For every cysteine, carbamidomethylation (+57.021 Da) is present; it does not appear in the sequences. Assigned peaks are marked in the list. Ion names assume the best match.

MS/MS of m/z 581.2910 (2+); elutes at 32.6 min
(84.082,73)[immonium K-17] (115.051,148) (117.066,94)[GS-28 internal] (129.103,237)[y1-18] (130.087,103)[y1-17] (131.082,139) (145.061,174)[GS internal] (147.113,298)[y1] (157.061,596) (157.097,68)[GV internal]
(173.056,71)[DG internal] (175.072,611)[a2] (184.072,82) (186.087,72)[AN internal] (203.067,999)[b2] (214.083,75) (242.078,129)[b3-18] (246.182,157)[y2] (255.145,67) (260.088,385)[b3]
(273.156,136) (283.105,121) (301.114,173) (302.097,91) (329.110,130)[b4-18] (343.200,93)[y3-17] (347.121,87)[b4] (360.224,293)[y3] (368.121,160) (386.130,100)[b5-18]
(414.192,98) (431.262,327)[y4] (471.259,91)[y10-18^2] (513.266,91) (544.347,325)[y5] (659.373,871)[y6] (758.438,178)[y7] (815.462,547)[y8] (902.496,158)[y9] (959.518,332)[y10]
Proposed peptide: SDGSGVDLANVK, probability 0.99
Formula: C47H80N14O20 | Monoisotopic mass: 1160.5673 Da | Cleavages seen: 10 of 11 | Order taken from the database: S1-D2

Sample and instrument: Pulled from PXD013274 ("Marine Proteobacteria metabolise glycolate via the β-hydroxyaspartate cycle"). Sampled organism(s): Paracoccus denitrificans PD1222. The study asks how marine Proteobacteria assimilate glyoxylate derived from glycolate, and proposes the β-hydroxyaspartate cycle. The proteome of Paracoccus denitrificans grown on glycolate was compared with growth on succinate, with four replicate cultures per carbon source. Sample conditions: strain: PD1222; material: cells; time: mid-exponential phase; extract: SDS lysate, tryptic peptides (SP3). The digest was prepared with trypsin. The measurements were made on Q Exactive.